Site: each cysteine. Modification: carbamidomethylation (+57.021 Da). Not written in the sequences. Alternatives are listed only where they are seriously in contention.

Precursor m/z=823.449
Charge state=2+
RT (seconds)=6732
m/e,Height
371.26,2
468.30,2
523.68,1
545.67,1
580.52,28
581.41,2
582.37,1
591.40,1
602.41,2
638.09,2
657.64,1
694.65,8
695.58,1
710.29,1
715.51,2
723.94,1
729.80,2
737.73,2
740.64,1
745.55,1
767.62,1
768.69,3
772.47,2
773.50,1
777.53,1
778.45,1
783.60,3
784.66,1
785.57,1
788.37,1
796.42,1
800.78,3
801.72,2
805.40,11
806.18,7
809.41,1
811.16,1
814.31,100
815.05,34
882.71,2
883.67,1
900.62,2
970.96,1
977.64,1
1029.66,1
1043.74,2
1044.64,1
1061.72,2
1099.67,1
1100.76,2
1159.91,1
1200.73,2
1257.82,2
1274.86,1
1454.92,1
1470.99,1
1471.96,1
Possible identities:
1. QELDLFVCLRPVR with an M+1 precursor (probable, 85%)
Calculated mass: 1643.8817 Da; Matched intensity: 53%; Bond coverage: 2 of 12
Fragment ions: 580.52: y9²⁺, 694.65: y11²⁺, 783.60: y6-NH3, 814.31: precursor-H2O²⁺, 784.66: y6-NH3 iso1

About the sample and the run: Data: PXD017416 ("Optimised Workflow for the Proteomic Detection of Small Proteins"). Sample species: Bacillus subtilis subsp. subtilis str. 168. Sample conditions: strain: 168 trp+; material: cells; extract: trypsin digest; method: LTQ Orbitrap Elite, CID. Digestion protease: trypsin. Fragment ions were generated by CID. Expect fragment mass errors of up to 0.5 m/z.